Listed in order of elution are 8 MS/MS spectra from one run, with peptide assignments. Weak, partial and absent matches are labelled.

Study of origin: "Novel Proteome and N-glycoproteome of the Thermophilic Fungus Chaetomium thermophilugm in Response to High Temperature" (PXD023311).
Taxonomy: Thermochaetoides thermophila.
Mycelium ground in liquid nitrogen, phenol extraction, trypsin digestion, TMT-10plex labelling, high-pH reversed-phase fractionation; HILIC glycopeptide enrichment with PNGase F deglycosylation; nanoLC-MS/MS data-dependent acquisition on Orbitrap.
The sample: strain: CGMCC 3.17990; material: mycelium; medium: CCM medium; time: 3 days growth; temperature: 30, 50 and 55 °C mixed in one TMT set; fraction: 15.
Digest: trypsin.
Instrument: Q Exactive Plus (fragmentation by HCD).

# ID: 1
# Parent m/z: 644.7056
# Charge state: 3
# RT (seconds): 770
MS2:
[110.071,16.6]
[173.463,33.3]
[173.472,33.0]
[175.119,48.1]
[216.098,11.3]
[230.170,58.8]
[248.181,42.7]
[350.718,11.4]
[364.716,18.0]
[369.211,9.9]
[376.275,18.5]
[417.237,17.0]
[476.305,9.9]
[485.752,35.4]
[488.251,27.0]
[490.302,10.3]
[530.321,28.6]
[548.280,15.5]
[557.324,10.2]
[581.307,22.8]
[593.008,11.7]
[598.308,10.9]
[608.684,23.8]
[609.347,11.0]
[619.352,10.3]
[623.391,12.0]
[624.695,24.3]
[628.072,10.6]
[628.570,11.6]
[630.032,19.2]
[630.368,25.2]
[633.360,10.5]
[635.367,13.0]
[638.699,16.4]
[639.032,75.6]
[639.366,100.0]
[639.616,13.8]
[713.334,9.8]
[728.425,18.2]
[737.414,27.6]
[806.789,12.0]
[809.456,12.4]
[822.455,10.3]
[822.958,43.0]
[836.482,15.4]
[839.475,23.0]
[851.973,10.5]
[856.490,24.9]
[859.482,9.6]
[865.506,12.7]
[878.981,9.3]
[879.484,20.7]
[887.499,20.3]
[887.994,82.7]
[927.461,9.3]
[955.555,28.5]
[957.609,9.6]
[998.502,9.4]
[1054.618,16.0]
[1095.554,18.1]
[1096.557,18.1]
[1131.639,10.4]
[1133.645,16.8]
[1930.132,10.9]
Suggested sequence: [TMT6plex]-K[TMT6plex]LQENPPTAGQIR with a sodium ion in place of a proton (+21.982 Da) (unlocalised)
Confidence in the match: very low
Identified fragments:
175.12  y1
839.48  y8
490.30  b4²⁺
822.96  b11²⁺
822.46  y8-NH3
635.37  b7-H2O²⁺
638.70  precursor-H2O³⁺
639.03  precursor-NH3³⁺
230.17  whole tag
639.37  precursor-NH3³⁺ M+1

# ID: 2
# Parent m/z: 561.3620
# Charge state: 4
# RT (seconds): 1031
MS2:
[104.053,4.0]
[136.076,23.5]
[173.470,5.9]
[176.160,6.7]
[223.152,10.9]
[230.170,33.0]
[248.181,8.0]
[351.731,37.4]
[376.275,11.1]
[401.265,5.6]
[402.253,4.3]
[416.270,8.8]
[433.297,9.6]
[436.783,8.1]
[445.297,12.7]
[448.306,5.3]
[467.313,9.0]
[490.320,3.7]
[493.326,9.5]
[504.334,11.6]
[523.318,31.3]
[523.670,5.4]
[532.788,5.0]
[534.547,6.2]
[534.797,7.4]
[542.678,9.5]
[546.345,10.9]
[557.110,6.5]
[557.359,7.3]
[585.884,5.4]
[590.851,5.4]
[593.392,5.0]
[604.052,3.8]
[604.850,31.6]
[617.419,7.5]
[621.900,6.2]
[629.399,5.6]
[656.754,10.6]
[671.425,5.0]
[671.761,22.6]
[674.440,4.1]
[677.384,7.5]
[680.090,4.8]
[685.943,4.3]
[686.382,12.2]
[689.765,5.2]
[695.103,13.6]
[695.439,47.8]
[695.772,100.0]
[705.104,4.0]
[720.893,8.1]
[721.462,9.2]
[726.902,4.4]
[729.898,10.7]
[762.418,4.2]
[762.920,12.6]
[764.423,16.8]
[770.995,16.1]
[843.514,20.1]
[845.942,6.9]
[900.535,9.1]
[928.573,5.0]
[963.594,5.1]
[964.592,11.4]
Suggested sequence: [TMT6plex]-K[TMT6plex]DVALK[TMT6plex]PE[Carbamidomethyl]LAGK[TMT6plex]
Confidence in the match: moderate
Identified fragments:
376.28  y1
433.30  y2
504.33  y3
617.42  y4
900.54  y6
629.40  y7²⁺
685.94  y8²⁺
721.46  y9²⁺
771.00  y10²⁺
351.73  b2²⁺
401.27  b3²⁺
436.78  b4²⁺
493.33  b5²⁺
448.31  b6³⁺
542.68  b8³⁺
604.05  b10³⁺
416.27  y2-NH3
557.11  precursor-NH3⁴⁺
230.17  whole tag
557.36  precursor-NH3⁴⁺ M+1

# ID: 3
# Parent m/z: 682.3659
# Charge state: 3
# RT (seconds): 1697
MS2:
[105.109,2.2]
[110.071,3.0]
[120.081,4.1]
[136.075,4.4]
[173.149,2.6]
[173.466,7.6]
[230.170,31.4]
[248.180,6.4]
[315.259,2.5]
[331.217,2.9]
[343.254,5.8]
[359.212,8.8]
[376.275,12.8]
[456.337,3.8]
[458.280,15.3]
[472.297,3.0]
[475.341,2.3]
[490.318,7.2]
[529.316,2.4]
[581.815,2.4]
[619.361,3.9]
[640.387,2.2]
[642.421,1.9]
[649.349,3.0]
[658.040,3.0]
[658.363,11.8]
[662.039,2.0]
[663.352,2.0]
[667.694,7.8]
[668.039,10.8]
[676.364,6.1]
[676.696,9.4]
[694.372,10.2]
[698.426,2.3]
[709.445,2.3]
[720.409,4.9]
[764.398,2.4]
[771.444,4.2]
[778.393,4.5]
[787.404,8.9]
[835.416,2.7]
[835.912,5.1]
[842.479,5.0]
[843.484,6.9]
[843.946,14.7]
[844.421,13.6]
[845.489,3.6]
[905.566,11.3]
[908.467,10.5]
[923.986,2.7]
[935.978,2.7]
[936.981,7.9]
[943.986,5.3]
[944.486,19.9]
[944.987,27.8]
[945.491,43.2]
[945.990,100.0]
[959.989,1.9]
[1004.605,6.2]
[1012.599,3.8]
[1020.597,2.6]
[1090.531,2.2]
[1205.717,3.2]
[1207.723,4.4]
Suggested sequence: unidentified

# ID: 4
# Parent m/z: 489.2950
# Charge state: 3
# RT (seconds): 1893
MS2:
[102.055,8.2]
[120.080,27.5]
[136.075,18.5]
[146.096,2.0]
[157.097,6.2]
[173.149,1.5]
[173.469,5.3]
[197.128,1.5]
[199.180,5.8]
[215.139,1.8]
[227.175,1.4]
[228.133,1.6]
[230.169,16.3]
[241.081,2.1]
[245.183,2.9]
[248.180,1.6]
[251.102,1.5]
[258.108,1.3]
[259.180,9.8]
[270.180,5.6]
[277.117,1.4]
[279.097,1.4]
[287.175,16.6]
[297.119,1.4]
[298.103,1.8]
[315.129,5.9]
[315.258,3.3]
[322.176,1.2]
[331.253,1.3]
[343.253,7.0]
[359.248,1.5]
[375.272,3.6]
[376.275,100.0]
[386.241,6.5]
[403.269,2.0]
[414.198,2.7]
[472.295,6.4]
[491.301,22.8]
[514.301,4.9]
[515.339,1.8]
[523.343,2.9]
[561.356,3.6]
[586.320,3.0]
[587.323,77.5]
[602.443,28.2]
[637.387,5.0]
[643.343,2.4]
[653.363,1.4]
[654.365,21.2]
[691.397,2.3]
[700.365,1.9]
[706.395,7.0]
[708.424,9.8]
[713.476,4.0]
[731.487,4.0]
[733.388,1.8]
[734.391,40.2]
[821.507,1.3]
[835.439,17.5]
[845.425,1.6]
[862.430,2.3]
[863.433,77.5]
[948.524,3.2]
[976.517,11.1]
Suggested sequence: [TMT6plex]-IEDFELLK[TMT6plex] with an M+1 precursor
Confidence in the match: very high
Molecular formula: C63[13C]8H115N11[15N]2O19
Protein: non-specific serine/threonine protein kinase (CTHT_0035130, G0S6P6)
Taxon: Chaetomium thermophilum
Order not fixed by the main ion series: none
Identified fragments:
376.28  y1
245.18  y2²⁺
602.44  y3
731.49  y4
343.25  b1
472.30  b2
587.32  b3
734.39  b4
863.43  b5
976.52  b6
359.25  y1-NH3
713.48  y4-H2O
845.43  b5-H2O
315.26  a1
706.40  a4
835.44  a5
948.52  a6
199.18  int. LL-CO
227.18  int. LL
277.12  int. FE
102.06  imm(E)
120.08  imm(F)
230.17  whole tag

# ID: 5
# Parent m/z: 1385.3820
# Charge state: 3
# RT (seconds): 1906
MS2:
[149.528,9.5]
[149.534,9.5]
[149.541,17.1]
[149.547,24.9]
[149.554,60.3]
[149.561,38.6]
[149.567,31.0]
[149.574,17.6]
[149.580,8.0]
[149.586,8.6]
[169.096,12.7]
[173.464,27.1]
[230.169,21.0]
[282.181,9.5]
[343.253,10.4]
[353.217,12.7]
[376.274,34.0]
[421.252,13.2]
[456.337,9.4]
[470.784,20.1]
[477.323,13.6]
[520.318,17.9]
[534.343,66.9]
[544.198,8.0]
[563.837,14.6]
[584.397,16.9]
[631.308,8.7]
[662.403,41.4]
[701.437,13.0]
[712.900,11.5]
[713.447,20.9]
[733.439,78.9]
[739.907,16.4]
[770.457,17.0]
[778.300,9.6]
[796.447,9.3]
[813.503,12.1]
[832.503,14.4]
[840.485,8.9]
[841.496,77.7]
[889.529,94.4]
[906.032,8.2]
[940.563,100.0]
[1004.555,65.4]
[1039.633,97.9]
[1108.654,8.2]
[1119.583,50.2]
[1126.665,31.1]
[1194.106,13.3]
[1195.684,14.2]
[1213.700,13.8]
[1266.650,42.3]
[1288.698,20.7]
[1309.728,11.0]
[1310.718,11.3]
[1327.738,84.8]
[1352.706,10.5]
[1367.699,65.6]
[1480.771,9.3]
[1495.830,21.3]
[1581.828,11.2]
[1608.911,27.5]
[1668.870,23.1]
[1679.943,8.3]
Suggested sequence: [TMT6plex]-LLQEGAVVSSNPAIAYDADNQVSTLTFDN[Deamidated]GVAQGTK[TMT6plex] with an M+1 precursor
Confidence in the match: high
Molecular formula: C175[13C]8H292N44[15N]2O63
Protein: Aminopeptidase (CTHT_0067310, G0SGR7)
Taxon: Chaetomium thermophilum
Order not fixed by the main ion series: E4-G5, P12-A13, Y16-V22
Identified fragments:
376.27  y1
477.32  y2
534.34  y3
662.40  y4
733.44  y5
832.50  y6
889.53  y7
1004.56  y8
1119.58  y9
1266.65  y10
1367.70  y11
1480.77  y12
1581.83  y13
1668.87  y14
343.25  b1
456.34  b2
584.40  b3
770.46  b5
841.50  b6
940.56  b7
1039.63  b8
1126.67  b9
1213.70  b10
1327.74  b11
1495.83  b13
1608.91  b14
1679.94  b15
1108.65  b9-H2O
1195.68  b10-H2O
1309.73  b11-H2O
1310.72  b11-NH3
813.50  a6
169.10  int. PA
282.18  int. PAI
353.22  int. PAIA
631.31  int. PAIAYD
230.17  whole tag

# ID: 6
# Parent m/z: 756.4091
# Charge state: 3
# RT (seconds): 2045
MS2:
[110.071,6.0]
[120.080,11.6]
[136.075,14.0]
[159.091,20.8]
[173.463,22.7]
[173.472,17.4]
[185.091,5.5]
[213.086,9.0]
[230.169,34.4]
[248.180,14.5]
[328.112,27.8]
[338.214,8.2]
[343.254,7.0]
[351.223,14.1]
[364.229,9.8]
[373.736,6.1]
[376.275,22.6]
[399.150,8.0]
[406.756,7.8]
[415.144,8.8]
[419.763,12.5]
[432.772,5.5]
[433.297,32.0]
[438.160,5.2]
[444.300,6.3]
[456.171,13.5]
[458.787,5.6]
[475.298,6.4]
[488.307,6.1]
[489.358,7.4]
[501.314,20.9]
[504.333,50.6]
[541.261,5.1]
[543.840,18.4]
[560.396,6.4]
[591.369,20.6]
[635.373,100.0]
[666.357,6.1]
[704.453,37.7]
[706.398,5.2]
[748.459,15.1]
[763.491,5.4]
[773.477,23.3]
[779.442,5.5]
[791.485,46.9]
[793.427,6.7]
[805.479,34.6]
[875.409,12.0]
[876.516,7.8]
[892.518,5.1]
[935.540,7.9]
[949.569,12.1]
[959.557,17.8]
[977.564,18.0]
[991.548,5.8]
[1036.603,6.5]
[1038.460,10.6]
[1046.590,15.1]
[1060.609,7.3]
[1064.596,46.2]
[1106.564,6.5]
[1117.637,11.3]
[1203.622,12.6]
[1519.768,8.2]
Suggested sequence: unknown

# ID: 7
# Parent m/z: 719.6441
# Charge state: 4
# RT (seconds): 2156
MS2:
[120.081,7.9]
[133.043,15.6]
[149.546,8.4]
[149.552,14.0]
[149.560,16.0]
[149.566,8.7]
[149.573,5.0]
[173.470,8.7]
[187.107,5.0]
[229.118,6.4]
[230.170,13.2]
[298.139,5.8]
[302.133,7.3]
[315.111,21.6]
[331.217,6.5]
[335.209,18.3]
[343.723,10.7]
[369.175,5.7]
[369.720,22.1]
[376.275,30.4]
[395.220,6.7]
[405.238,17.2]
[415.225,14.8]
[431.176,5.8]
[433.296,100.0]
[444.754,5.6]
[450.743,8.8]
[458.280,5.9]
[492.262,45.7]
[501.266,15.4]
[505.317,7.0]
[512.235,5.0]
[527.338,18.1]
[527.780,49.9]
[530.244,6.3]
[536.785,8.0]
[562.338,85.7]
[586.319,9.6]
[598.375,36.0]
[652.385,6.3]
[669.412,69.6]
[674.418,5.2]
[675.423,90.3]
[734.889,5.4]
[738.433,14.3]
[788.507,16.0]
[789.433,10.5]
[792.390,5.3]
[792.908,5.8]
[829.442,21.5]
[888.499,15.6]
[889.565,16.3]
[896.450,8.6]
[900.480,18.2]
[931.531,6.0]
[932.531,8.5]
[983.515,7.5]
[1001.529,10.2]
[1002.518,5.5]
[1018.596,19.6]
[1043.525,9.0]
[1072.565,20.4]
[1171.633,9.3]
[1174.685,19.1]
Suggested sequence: [TMT6plex]-TPVAAC[Carbamidomethyl]ATAVESVDVGVETILEGK[TMT6plex] with an M+1 precursor
Confidence in the match: very high
Molecular formula: C119[13C]8H214N28[15N]2O42S
Protein: Fatty acid synthase subunit alpha (CTHT_0037740, G0S866)
Taxon: Chaetomium thermophilum
Order not fixed by the main ion series: P2-V3, E11-V15, G16-V17, E18-T19
Identified fragments:
376.28  y1
433.30  y2
562.34  y3
675.42  y4
788.51  y5
1018.60  y7
1174.69  y9
331.22  b1
527.34  b3
598.38  b4
669.41  b5
829.44  b6
900.48  b7
1001.53  b8
1072.57  b9
1171.63  b10
983.52  b8-H2O
187.11  int. SV
229.12  int. VE
302.13  int. SVD
431.18  int. ESVD
133.04  imm(C(cam))
230.17  whole tag

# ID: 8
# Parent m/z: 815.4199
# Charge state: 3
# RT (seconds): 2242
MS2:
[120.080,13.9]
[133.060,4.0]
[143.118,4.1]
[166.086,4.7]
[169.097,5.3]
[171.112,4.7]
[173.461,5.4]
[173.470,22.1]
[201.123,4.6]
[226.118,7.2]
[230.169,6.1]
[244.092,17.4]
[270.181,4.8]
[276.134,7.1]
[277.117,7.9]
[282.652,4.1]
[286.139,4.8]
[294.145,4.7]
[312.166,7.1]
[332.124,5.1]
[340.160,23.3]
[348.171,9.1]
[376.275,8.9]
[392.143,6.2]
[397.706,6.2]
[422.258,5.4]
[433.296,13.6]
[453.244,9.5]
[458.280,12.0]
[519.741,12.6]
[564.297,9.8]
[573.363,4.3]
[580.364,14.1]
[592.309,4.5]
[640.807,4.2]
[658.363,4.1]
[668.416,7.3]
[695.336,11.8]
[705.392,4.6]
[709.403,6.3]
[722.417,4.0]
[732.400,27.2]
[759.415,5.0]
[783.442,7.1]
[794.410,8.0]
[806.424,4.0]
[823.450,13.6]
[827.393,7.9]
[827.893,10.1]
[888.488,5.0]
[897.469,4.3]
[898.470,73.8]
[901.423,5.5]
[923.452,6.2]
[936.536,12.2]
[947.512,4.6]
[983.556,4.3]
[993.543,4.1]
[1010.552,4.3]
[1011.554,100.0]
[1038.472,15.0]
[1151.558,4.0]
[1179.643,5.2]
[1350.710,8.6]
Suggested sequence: [TMT6plex]-YNM[Carbamidomethyl]VEDIEEVLNEFGK[TMT6plex]
Confidence in the match: very low
Identified fragments:
376.28  y1
433.30  y2
580.36  y3
709.40  y4
823.45  y5
936.54  y6
695.34  b3
794.41  b4
923.45  b5
1038.47  b6
1151.56  b7
806.42  y5-NH3
120.08  imm(F)
230.17  whole tag